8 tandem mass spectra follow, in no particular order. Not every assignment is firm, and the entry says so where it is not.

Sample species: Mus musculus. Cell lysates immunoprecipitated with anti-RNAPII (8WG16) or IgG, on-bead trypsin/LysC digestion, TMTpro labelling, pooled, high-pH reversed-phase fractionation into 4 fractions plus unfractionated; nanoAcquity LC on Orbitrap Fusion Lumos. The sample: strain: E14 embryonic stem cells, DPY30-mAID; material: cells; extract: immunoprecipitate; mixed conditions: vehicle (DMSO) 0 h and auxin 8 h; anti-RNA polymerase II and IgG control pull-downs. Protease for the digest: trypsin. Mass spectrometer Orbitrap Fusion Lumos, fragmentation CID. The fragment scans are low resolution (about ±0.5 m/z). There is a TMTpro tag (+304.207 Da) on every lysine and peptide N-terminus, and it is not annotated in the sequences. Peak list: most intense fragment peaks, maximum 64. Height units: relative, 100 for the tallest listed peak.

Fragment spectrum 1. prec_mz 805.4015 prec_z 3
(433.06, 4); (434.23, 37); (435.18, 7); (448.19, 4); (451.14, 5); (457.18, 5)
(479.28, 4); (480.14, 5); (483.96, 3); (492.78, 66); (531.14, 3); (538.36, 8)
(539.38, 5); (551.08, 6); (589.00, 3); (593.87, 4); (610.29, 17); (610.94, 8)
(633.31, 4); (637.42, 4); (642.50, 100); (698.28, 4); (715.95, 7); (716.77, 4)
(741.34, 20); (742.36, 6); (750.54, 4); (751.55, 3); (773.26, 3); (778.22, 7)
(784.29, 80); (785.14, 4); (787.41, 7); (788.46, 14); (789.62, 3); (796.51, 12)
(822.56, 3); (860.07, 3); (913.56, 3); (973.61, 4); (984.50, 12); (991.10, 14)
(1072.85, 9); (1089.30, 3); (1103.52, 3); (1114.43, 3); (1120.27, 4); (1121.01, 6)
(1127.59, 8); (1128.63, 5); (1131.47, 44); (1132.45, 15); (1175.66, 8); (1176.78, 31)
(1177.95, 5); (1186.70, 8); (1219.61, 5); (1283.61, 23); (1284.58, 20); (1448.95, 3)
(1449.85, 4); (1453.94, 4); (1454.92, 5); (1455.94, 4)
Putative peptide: EPPNGNAFPPFHPGTM(+15.99)LDR
ID confidence: near certain
Precursor error: +0.7 ppm; Explained intensity: 56%; Order not shown by the fragments: P2-N6, P10-R19
Labelled peaks:
- 434.23: b1
- 435.18: b1 iso1
- 492.78: b7++
- 593.87: y10++
- 610.29: b3-H2O
- 642.50: y11++
- 715.95: y12++
- 787.41: y7-H2O
- 788.46: y7-NH3
- 789.62: y7-NH3 iso1
- 796.51: b12-H2O++
- 913.56: b6
- 984.50: b7
- 991.10: y18++
- 1131.47: b8
- 1132.45: b8 iso1
- 1186.70: y10
- 1283.61: y11
- 1284.58: y11 iso1

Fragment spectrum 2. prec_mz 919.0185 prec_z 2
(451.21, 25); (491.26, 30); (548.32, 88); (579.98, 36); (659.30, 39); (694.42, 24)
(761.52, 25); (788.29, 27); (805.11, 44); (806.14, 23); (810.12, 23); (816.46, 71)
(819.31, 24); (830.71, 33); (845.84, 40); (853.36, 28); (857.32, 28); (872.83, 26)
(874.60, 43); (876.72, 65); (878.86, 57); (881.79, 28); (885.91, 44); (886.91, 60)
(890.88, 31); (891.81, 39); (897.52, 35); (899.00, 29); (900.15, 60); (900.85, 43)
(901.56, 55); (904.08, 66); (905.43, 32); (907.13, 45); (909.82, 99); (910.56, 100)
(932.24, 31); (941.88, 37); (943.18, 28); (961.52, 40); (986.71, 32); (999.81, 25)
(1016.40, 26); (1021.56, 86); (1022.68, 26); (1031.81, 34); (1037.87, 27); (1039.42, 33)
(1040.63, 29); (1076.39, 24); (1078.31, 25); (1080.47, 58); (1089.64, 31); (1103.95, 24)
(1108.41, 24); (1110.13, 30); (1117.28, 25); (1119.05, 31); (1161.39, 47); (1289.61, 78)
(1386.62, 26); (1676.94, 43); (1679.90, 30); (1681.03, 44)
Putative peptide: ADAAQTVAEQPK
ID confidence: near certain
Precursor error: -0.7 ppm; Explained intensity: 20%; Order not shown by the fragments: A1-D2, A3-Q5, T6-V7, A8-E9
Labelled peaks:
- 451.21: y1
- 491.26: b2
- 548.32: y2
- 761.52: b5
- 788.29: y4-NH3
- 909.82: precursor-H2O++
- 961.52: b7
- 1076.39: y7
- 1161.39: b9
- 1289.61: b10
- 1386.62: b11

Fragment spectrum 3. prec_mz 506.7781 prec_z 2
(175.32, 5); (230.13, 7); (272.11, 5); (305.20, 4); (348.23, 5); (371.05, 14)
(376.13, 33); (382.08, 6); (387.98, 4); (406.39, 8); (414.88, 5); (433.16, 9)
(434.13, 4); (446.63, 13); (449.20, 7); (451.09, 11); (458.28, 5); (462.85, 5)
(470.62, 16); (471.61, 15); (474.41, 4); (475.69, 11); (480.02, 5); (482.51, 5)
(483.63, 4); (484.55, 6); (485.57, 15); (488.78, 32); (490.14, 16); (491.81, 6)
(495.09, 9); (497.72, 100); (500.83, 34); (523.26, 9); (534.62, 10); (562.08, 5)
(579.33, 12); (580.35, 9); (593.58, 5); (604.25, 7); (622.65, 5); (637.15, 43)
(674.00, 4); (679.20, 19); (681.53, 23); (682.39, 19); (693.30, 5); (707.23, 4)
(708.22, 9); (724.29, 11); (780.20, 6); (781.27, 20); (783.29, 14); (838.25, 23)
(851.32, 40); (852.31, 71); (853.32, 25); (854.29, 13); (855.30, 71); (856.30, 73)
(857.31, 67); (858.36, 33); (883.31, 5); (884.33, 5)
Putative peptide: AGGFSGGR
ID confidence: near certain
Precursor error: -0.6 ppm; Explained intensity: 25%; Order not shown by the fragments: F4-S5
Labelled peaks:
- 348.23: a1
- 376.13: b1 or y4
- 433.16: b2
- 490.14: b3
- 497.72: precursor-H2O++
- 523.26: y5
- 562.08: y6-H2O
- 637.15: y7
- 724.29: b5
- 781.27: b6
- 838.25: b7

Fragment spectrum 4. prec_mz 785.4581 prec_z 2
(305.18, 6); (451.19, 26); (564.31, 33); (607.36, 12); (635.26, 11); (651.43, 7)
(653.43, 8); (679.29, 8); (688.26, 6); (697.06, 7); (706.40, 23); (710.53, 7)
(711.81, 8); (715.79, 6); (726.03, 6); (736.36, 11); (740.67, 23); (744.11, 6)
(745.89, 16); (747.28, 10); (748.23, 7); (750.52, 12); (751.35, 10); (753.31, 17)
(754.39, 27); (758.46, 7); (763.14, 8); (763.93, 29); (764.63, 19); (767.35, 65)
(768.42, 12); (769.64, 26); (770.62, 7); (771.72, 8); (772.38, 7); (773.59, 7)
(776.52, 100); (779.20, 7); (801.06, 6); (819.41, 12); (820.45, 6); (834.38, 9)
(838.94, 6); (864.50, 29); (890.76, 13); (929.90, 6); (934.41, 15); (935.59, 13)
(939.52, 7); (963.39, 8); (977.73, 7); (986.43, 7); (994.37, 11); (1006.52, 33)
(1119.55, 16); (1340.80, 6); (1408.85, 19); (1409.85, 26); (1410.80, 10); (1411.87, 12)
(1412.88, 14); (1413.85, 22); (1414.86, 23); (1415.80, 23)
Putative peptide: SSQVGAGDLK
ID confidence: near certain
Precursor error: -0.2 ppm; Explained intensity: 31%; Order not shown by the fragments: S1-Q3, G5-A6
Labelled peaks:
- 451.19: a2 or y1
- 564.31: y2
- 607.36: b3
- 679.29: y3
- 688.26: b4-H2O
- 706.40: b4
- 736.36: y4
- 776.52: precursor-H2O++
- 834.38: b6
- 864.50: y6
- 1006.52: b8
- 1119.55: b9

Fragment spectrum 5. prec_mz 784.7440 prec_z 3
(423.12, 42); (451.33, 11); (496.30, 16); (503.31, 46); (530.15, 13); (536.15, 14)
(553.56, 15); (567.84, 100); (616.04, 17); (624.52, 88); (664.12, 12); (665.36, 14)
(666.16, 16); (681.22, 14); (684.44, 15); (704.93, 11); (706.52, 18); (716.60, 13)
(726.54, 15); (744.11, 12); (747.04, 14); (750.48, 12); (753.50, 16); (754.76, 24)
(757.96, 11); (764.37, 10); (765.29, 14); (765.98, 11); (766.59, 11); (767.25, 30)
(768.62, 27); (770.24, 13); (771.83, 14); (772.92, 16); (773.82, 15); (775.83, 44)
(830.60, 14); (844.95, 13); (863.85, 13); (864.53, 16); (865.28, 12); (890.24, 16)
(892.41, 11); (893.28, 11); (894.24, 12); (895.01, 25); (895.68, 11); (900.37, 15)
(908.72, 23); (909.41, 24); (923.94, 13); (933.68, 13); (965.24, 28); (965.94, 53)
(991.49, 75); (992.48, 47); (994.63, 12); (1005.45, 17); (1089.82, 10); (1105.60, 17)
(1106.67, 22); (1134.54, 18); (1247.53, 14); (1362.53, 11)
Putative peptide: DTANWLEINPETGAIFTR
ID confidence: near certain
Precursor error: +0.8 ppm; Explained intensity: 47%; Order not shown by the fragments: D1-N4, P10-E11, G13-A14, F16-T17
Labelled peaks:
- 423.12: y3
- 496.30: y9++
- 503.31: b2-H2O or b6++
- 536.15: y4
- 553.56: y10++
- 567.84: b7++
- 624.52: b8++
- 706.52: b4
- 765.29: y7
- 844.95: b12++
- 892.41: b5
- 965.94: b15++
- 991.49: y9
- 992.48: y9 iso1
- 1005.45: b6
- 1089.82: b17++
- 1105.60: y10
- 1134.54: b7
- 1247.53: b8

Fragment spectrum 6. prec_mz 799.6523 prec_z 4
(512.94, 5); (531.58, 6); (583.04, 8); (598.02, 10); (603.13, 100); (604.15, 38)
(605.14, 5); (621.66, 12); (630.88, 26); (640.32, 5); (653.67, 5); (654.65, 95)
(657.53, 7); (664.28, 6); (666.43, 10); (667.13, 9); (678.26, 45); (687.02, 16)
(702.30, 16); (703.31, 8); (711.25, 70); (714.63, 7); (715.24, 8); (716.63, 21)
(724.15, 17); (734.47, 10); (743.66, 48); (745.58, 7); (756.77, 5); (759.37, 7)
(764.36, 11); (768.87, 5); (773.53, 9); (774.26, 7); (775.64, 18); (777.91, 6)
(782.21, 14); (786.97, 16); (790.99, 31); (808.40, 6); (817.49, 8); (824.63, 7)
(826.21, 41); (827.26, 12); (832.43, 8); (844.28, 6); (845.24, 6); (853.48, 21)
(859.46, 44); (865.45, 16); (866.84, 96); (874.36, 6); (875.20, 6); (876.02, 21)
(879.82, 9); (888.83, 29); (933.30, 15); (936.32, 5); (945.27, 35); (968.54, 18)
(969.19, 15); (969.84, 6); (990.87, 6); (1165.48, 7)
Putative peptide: VFIEETGNLIETVDAPDSSATVPESDR
ID confidence: very likely
Precursor error: +0.3 ppm; Explained intensity: 27%; Order not shown by the fragments: V1-L9, E11-T12, P16-S19, A20-T21, P23-R27
Labelled peaks:
- 603.13: y5
- 604.15: y5 iso1
- 630.88: y12++
- 666.43: y13++
- 702.30: y6
- 703.31: y6 iso1
- 724.15: y14++
- 773.53: y15++
- 874.36: y8
- 888.83: y17++
- 933.30: b14++
- 945.27: y18++
- 968.54: b15++

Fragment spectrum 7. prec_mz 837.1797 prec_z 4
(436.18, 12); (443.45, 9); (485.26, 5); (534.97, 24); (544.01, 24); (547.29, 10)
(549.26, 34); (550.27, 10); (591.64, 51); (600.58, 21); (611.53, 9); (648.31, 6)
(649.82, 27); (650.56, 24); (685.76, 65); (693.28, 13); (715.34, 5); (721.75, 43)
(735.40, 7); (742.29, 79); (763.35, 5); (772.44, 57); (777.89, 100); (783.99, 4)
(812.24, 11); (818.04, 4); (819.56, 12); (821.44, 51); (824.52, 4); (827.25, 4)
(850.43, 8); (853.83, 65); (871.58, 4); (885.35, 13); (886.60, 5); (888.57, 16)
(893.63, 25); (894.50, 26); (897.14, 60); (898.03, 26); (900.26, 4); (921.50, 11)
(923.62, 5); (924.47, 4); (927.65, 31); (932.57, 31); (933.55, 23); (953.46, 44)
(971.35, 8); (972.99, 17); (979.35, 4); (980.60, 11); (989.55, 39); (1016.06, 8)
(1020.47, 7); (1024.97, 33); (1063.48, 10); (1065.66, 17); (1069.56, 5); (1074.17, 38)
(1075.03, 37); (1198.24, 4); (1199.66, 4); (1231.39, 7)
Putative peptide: ELPAGINSIVAIASYTGYNQEDSVIM(+15.99)NR
ID confidence: near certain
Precursor error: +0.4 ppm; Explained intensity: 44%; Order not shown by the fragments: E1-L2, P3-A4, N7-S8, A11-I12, Y15-T16, G17-Y18, N19-Q20, M26-R28
Labelled peaks:
- 436.18: y3
- 443.45: b6++
- 544.01: b8++
- 547.29: b2
- 549.26: y4
- 550.27: y4 iso1
- 600.58: b9++
- 611.53: y10++
- 648.31: y5
- 715.34: b4
- 735.40: y6
- 772.44: b5
- 812.24: b14-H2O++
- 821.44: b14++
- 850.43: y7
- 853.83: y14++
- 885.35: b6
- 893.63: b15-H2O++
- 897.14: y15++
- 932.57: y16++
- 953.46: b16++
- 979.35: y8
- 1024.97: y18++
- 1063.48: b18++
- 1069.56: b8-NH3
- 1074.17: y19++
- 1199.66: b9
- 1231.39: y22++

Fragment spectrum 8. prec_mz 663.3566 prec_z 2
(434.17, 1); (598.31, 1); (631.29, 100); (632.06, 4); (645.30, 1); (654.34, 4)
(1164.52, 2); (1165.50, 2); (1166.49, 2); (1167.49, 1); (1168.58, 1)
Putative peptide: ETEM(+15.99)LNLR
ID confidence: toss-up
Labelled peaks:
- 654.34: precursor-H2O++